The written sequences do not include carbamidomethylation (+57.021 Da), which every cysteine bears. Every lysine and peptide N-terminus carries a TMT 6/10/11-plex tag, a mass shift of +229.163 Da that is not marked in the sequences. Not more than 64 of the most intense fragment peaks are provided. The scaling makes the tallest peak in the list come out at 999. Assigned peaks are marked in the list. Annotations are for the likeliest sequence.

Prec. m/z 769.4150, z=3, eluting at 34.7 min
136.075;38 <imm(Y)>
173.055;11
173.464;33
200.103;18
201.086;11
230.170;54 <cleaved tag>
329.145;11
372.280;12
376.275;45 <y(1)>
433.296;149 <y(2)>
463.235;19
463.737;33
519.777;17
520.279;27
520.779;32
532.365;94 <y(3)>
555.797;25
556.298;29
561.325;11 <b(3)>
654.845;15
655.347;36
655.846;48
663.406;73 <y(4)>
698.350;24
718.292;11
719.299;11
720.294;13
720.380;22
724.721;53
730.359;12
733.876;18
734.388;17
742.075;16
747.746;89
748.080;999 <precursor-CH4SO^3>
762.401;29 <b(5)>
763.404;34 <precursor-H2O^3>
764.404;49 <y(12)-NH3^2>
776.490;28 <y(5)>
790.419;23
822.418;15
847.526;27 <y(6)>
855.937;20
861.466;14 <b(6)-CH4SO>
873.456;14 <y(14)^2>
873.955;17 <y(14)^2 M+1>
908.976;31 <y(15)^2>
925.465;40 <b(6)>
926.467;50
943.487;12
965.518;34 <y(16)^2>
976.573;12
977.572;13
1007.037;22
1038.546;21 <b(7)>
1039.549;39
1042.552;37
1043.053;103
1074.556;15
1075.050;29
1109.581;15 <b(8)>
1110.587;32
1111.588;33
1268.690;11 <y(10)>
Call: M[+15.9949]LASNYLAQAEALMVGK plus a sodium ion in place of a proton (+21.982 Da), site not determined (0.90)
Protein match: Glucose-6-phosphate isomerase (CTHT_0035120, G0S6P5); Protein positions: 435-451; Taxon: Chaetomium thermophilum; Observed mass: 2305.223 Da

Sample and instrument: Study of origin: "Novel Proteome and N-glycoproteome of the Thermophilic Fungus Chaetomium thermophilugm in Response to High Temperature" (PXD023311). Sample organism: Thermochaetoides thermophila. Sample conditions: strain: CGMCC 3.17990; material: mycelium; medium: CCM medium; time: 3 days growth; temperature: 30, 50 and 55 °C mixed in one TMT set; fraction: 2. Digestion enzyme: trypsin. Acquisition: HCD on Q Exactive Plus.